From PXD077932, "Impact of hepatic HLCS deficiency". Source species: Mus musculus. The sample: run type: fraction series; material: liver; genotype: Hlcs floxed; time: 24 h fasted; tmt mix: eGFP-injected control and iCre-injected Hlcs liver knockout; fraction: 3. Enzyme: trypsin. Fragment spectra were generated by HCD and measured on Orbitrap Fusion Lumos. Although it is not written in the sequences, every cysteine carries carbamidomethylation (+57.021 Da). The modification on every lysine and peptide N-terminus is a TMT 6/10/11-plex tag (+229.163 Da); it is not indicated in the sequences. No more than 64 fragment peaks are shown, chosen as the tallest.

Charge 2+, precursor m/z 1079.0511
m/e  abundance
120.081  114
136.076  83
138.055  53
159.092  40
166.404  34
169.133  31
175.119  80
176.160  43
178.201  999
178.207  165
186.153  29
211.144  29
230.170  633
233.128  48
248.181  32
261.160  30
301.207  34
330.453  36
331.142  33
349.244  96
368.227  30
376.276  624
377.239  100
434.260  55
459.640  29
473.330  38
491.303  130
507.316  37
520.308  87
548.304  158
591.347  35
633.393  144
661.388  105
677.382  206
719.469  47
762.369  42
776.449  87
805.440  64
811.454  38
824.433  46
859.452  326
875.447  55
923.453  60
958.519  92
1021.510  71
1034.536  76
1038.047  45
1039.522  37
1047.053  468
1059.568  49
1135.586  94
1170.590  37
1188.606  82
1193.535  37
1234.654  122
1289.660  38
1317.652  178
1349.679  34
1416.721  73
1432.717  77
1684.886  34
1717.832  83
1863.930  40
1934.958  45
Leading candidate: FGNLM(+15.99)DVTEEVWDK (confidence 99%)
Calculated mass: 2156.0866 Da; Error: +0.5 ppm; Share of listed intensity explained: 63%; Bond coverage: 12 of 13; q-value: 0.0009
Fragment matches: {"immonium F": 120.081, "immonium W": 159.092, "whole tag": 230.170, "a1": 349.244, "y1": 376.276, "b1": 377.239, "b2": 434.260, "y2": 491.303, "a3": 520.308, "b3": 548.304, "a4": 633.393, "b4": 661.388, "y3": 677.382, "y4": 776.449, "b6-64": 859.452, "b6": 923.453, "b7-64": 958.519, "y6": 1034.536, "parent-64(2+)": 1047.053, "b8-64": 1059.568, "y7": 1135.586, "b9-64": 1188.606, "y8": 1234.654, "b10-64": 1317.652, "y9": 1349.679, "b11-64": 1416.721, "y10-64": 1432.717, "b13-64": 1717.832}